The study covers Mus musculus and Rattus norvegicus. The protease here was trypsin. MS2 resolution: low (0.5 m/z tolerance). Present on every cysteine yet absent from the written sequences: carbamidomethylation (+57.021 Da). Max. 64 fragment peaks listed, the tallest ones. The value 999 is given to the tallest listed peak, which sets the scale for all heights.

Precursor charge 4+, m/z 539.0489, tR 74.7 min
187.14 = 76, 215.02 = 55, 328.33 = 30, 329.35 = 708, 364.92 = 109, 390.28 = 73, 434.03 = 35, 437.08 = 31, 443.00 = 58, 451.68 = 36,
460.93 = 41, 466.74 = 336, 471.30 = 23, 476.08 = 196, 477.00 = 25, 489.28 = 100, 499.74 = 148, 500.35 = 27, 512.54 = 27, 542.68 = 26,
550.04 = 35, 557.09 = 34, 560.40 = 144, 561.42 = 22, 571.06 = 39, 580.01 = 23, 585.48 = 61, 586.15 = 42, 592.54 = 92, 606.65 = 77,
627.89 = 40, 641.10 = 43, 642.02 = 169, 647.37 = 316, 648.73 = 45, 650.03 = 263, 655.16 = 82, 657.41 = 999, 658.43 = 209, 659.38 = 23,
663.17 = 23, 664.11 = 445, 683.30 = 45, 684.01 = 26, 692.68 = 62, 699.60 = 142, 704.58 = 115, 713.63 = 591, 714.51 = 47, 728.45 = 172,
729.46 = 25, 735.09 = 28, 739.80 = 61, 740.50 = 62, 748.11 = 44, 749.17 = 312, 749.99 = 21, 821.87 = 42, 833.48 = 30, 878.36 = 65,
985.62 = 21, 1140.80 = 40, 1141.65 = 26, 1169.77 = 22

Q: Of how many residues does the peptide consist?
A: Length: 20 residues.

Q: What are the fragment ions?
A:
- 390.28: y4
- 489.28: y5
- 560.40: y6
- 657.41: y7
- 329.35: y7^2
- 728.45: y8
- 364.92: y8^2
- 748.11: y14^2
- 647.37: y18^3
- 328.33: b3
- 664.11: b11^2
- 713.63: b12^2
- 749.17: b13^2
- 471.30: y5-H2O
- 704.58: b12-H2O^2
- 187.14: a2
- 655.16: b11-H2O^2 or b11-NH3^2
- 561.42: y6 isotope
- 658.43: y7 isotope
- 729.46: y8 isotope

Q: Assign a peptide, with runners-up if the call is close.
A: TLLALFTDHQWVAPAVATAK 99%

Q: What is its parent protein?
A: Neuroligin-2 (Nlgn2, Q69ZK9, Mus musculus), residues 450 to 469; it is shared, with other genes numbering 1.

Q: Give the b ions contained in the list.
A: b3, b11, b12 and b13.

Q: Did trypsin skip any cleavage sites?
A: No.

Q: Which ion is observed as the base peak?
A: That's y7 at m/z 657.41, in other words the last 7 residues (PAVATAK), charge 1+.